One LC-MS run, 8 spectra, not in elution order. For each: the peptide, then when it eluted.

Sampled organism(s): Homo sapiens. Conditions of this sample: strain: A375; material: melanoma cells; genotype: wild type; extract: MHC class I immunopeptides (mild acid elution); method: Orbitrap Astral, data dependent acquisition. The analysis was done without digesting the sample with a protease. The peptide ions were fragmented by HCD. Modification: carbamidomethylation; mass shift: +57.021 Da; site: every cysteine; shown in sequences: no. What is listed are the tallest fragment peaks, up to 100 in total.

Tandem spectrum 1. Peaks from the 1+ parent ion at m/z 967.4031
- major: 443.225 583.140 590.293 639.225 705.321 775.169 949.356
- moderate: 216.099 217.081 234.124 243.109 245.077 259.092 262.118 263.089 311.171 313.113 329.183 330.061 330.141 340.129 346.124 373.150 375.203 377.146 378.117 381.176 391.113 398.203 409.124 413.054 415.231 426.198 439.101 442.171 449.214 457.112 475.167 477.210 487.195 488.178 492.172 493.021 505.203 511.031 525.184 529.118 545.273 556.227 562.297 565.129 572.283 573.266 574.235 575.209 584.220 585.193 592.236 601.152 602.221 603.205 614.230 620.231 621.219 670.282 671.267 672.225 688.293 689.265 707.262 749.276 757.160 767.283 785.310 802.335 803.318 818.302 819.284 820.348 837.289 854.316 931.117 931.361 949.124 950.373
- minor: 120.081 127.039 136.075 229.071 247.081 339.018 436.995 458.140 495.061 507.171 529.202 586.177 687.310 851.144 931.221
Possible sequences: {"LSQNFDDE": "high, 99%"}
Matched peaks: 120.081 is immonium F | 245.077 is y2-H2O | 263.089 is y2 | 329.183 is b3 | 330.141 is internal-SQN | 377.146 is internal-NFD | 378.117 is y3 | 415.231 is a4 | 426.198 is b4-NH3 | 443.225 is b4 | 477.210 is internal-SQNF | 492.172 is internal-NFDD | 505.203 is internal-QNFD | 507.171 is y4-H2O | 525.184 is y4 | 562.297 is a5 | 572.283 is b5-H2O | 573.266 is b5-NH3 | 590.293 is b5 | 621.219 is y5-H2O | 639.225 is y5 | 687.310 is b6-H2O | 688.293 is b6-NH3 | 705.321 is b6 | 749.276 is y6-H2O | 767.283 is y6 | 802.335 is b7-H2O | 803.318 is b7-NH3 | 820.348 is b7 | 837.289 is y7-NH3 | 854.316 is y7 | 950.373 is prec-NH3
tR = 11.7 min

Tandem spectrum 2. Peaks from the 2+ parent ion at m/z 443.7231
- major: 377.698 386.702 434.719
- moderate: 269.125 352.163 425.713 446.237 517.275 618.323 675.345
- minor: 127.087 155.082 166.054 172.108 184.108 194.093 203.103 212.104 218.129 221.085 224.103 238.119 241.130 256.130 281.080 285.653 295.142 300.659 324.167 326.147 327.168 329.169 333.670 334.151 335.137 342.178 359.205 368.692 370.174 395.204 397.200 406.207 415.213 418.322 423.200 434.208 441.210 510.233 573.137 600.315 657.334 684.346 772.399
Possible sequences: {"GGPGTASRPS": "high, 99%"}
Matched peaks: 127.087 is internal-GP-CO | 155.082 is internal-GP | 184.108 is a3 | 194.093 is b3-H2O | 203.103 is y2 | 212.104 is b3 | 238.119 is internal-PGT-H2O | 241.130 is a4 | 256.130 is internal-PGT | 269.125 is b4 | 300.659 is y6-H2O^2 | 327.168 is internal-PGTA | 329.169 is y7-H2O^2 | 333.670 is b8-H2O^2 | 342.178 is y3-NH3 | 352.163 is b5-H2O | 359.205 is y3 | 370.174 is b5 | 377.698 is y8-H2O^2 | 386.702 is y8^2 | 406.207 is y9-H2O^2 | 415.213 is y9^2 | 423.200 is b6-H2O | 434.719 is prec-H2O^2 | 441.210 is b6 | 446.237 is y4 | 510.233 is b7-H2O | 517.275 is y5 | 600.315 is y6-H2O | 618.323 is y6 | 657.334 is y7-H2O | 675.345 is y7 | 684.346 is b8 | 772.399 is y8
tR = 6.1 min

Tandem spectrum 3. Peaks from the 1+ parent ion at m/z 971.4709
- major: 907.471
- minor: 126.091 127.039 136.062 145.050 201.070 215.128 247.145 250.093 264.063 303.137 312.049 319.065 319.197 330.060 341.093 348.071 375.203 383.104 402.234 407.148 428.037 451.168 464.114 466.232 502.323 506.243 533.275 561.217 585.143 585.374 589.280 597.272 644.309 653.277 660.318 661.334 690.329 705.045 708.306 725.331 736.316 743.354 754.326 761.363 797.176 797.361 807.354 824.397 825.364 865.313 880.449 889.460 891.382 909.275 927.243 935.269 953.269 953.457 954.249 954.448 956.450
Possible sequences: {"FVQMM(ox)TAK": "high, 99%"}
Matched peaks: 247.145 is b2 | 319.197 is y3 | 375.203 is b3 | 402.234 is y4-CH4SO | 451.168 is internal-MM(ox)TA | 466.232 is y4 | 506.243 is b4 | 533.275 is y5-CH4SO | 589.280 is b5-CH4SO | 597.272 is y5 | 653.277 is b5 | 661.334 is y6-CH4SO | 690.329 is b6-CH4SO | 708.306 is y6-NH3 | 725.331 is y6 | 736.316 is b6-H2O | 754.326 is b6 | 761.363 is b7-CH4SO | 807.354 is b7-H2O | 824.397 is y7 | 825.364 is b7 | 907.471 is prec-CH4SO | 953.457 is prec-H2O | 954.448 is prec-NH3
tR = 10.8 min

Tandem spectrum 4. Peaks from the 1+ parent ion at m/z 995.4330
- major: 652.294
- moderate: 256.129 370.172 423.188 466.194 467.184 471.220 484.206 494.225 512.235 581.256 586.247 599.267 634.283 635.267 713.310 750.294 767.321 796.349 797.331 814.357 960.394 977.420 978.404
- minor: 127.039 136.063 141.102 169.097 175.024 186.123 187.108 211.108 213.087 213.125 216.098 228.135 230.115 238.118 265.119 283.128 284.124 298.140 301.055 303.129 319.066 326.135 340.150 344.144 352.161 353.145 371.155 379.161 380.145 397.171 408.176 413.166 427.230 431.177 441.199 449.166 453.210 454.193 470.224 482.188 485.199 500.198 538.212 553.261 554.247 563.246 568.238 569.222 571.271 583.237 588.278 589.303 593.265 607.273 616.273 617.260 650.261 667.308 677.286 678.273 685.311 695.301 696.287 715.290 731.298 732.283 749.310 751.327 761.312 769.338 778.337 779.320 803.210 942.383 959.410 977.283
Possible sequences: {"EVDPASNTY": "high, 99%"}
Matched peaks: 141.102 is internal-PA-CO | 169.097 is internal-PA | 213.087 is internal-DP | 216.098 is internal-NT | 238.118 is internal-PAS-H2O | 256.129 is internal-PAS | 265.119 is y2-H2O | 283.128 is y2 | 284.124 is internal-DPA | 303.129 is internal-SNT | 344.144 is b3 | 370.172 is internal-PASN | 371.155 is internal-DPAS | 379.161 is y3-H2O | 397.171 is y3 | 423.188 is b4-H2O | 441.199 is b4 | 466.194 is y4-H2O | 471.220 is internal-PASNT | 484.206 is y4 | 494.225 is b5-H2O | 512.235 is b5 | 538.212 is y5-NH3 | 571.271 is a6 | 581.256 is b6-H2O | 599.267 is b6 | 634.283 is y6-H2O | 635.267 is y6-NH3 | 652.294 is y6 | 685.311 is a7 | 695.301 is b7-H2O | 696.287 is b7-NH3 | 713.310 is b7 | 749.310 is y7-H2O | 750.294 is y7-NH3 | 767.321 is y7 | 796.349 is b8-H2O | 797.331 is b8-NH3 | 814.357 is b8 | 977.420 is prec-H2O | 978.404 is prec-NH3
tR = 11.2 min

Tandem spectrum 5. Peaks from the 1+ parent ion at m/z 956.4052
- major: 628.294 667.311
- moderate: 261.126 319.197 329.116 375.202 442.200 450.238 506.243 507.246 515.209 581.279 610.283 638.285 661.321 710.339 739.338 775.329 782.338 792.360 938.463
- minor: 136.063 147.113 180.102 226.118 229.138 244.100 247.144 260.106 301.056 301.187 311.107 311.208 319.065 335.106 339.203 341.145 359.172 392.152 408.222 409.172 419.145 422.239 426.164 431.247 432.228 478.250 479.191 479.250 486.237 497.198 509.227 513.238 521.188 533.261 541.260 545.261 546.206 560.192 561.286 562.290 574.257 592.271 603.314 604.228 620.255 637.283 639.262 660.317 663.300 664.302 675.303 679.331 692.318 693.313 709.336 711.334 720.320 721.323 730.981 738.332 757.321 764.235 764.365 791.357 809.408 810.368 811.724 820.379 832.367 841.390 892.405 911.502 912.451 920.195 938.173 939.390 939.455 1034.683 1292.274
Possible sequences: {"SSDPGALM(ox)Y": "high, 99%"}
Matched peaks: 226.118 is internal-PGA | 311.107 is y2-H2O | 329.116 is y2 | 339.203 is internal-PGAL | 341.145 is internal-DPGA | 426.164 is b5-H2O | 442.200 is y3 | 486.237 is internal-PGALM(ox) | 497.198 is b6-H2O | 513.238 is y4 | 515.209 is b6 | 603.314 is y6-CH4SO | 610.283 is b7-H2O | 628.294 is b7 | 667.311 is y6 | 711.334 is b8-CH4SO | 757.321 is b8-H2O | 775.329 is b8 | 782.338 is y7 | 892.405 is prec-CH4SO
Likely interfering peptide: FVQMMTAK [z=1] - 147.113 is y1 | 247.144 is b2 | 319.197 is y3 | 375.202 is b3 | 450.238 is y4 | 506.243 is b4 | 581.279 is y5 | 637.283 is b5 | 709.336 is y6 | 738.332 is b6
tR = 15.0 min

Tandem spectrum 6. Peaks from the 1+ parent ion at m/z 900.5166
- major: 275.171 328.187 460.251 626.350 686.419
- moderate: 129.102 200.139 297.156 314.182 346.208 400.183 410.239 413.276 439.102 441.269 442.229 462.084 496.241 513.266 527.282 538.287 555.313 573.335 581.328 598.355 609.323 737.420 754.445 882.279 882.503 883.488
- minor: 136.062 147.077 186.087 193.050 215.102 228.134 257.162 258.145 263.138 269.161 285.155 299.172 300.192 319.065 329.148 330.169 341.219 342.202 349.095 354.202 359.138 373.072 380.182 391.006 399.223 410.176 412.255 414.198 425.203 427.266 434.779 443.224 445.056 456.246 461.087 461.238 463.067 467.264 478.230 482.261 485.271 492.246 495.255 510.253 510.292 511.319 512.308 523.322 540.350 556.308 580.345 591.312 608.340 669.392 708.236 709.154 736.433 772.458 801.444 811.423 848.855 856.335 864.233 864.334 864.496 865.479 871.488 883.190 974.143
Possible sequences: {"VDIINAKQ": "high, 99%"}
Matched peaks: 147.077 is y1 | 186.087 is internal-NA | 200.139 is internal-AK | 215.102 is b2 | 228.134 is internal-IN | 257.162 is y2-H2O | 275.171 is y2 | 299.172 is internal-INA | 300.192 is a3 | 314.182 is internal-NAK | 328.187 is b3 | 341.219 is internal-IIN | 342.202 is internal-DII | 346.208 is y3 | 412.255 is internal-IINA | 413.276 is a4 | 427.266 is internal-INAK | 441.269 is b4 | 443.224 is y4-NH3 | 456.246 is internal-DIIN | 460.251 is y4 | 538.287 is b5-NH3 | 555.313 is b5 | 556.308 is y5-NH3 | 573.335 is y5 | 598.355 is a6 | 608.340 is b6-H2O | 609.323 is b6-NH3 | 626.350 is b6 | 669.392 is y6-NH3 | 686.419 is y6 | 736.433 is b7-H2O | 737.420 is b7-NH3 | 754.445 is b7 | 801.444 is y7 | 882.503 is prec-H2O | 883.488 is prec-NH3
tR = 11.9 min

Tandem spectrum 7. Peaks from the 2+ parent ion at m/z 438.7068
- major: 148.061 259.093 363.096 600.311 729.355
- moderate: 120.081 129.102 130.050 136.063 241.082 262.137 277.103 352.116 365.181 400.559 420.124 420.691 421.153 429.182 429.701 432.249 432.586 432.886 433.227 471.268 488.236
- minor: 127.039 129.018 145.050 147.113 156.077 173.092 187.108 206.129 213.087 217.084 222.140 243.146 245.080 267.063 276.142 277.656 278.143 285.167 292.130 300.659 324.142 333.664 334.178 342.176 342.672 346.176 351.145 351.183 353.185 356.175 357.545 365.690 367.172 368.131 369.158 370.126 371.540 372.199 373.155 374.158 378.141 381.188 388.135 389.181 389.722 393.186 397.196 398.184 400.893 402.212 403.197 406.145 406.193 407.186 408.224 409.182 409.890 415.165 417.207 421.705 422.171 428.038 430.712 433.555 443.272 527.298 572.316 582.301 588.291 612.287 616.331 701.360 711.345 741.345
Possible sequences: {"GARSVEEE": "high, 99%"}
Matched peaks: 130.050 is y1-H2O | 148.061 is y1 | 187.108 is internal-SV | 259.093 is y2-H2O | 277.103 is y2 | 285.167 is b3 | 300.659 is b6^2 | 356.175 is b7-H2O^2 | 365.181 is b7^2 | 372.199 is b4 | 388.135 is y3-H2O | 406.145 is y3 | 429.701 is prec-H2O^2 | 443.272 is a5 | 471.268 is b5 | 572.316 is a6 | 582.301 is b6-H2O | 600.311 is b6 | 701.360 is a7 | 711.345 is b7-H2O | 729.355 is b7
tR = 6.3 min

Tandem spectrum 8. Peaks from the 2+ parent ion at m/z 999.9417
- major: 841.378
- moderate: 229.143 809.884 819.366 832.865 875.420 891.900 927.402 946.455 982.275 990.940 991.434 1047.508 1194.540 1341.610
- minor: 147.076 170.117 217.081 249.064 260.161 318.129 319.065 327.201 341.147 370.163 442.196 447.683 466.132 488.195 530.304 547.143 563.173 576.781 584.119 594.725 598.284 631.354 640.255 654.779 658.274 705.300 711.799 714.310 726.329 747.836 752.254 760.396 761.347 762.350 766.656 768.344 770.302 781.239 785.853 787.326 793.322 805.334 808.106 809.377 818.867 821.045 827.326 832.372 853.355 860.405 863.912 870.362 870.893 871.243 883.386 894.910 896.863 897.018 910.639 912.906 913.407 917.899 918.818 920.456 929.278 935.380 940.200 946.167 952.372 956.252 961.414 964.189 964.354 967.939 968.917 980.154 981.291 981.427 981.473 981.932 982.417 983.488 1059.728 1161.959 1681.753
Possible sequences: {"SETPDQFM(ox)TADETRNLQ": "high, 99%"}
Matched peaks: 147.076 is y1 | 217.081 is b2 | 260.161 is y2 | 318.129 is b3 | 341.147 is internal-PDQ | 442.196 is internal-TPDQ | 530.304 is y4 | 631.354 is y5 | 640.255 is b6-H2O | 658.274 is b6 | 726.329 is y12-H2O^2 | 760.396 is y6 | 787.326 is b7-H2O | 805.334 is b7 | 809.377 is y14-CH4SO^2 | 809.884 is y14-CH4SO^2 iso1 | 832.372 is y14-H2O^2 | 832.865 is y14-NH3^2 | 841.378 is y14^2 | 870.362 is b15^2 | 875.420 is y7 | 883.386 is y15-NH3^2 | 891.900 is y15^2 | 917.899 is b16-H2O^2 | 946.455 is y8 | 952.372 is b8 | 967.939 is prec-CH4SO^2 | 990.940 is prec-H2O^2 | 991.434 is prec-NH3^2 | 1047.508 is y9 | 1194.540 is y10 | 1341.610 is y11 | 1681.753 is y14
tR = 15.2 min